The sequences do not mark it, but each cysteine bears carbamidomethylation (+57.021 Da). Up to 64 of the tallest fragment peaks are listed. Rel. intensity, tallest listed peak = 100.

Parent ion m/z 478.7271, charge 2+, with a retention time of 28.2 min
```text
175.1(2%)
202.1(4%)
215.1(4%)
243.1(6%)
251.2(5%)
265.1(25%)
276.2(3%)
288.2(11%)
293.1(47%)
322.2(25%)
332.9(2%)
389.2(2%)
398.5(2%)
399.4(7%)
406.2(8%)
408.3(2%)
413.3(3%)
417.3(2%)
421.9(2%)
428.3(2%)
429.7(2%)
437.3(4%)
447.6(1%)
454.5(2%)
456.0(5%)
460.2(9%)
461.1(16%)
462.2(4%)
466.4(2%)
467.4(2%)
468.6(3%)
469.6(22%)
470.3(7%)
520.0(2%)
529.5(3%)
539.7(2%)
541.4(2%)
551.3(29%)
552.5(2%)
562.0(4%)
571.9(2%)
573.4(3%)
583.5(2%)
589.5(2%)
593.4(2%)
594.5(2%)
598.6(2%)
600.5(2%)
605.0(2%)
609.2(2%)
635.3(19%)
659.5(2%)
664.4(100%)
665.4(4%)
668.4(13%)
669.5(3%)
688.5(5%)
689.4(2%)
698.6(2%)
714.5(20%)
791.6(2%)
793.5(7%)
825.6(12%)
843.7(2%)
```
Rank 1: YEINDFR (very strong)
Calculated monoisotopic mass: 955.4399 Da; Precursor neutral mass: 955.440 Da
Labelled peaks:
mz,ion
664.4,y5
293.1,b2
551.3,y4
322.2,y2
265.1,a2
469.6,prec-H2O 2+
635.3,b5
406.2,b3
793.5,y6
437.3,y3
665.4,y5 isotope
175.1,y1
552.5,y4 isotope

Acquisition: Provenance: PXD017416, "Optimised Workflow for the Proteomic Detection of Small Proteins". The origin of the sample is Bacillus subtilis subsp. subtilis str. 168. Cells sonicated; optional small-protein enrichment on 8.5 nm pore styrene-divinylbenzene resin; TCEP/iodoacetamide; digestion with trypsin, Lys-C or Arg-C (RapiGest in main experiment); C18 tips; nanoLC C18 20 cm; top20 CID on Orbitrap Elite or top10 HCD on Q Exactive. Recorded for this sample: strain: 168 trp+; material: cells (intracellular proteins); extract: Arg-C digest; method: LTQ Orbitrap Elite, CID. Digestion: trypsin. The peptide ions were fragmented by CID. Fragment tolerance: 0.5 m/z.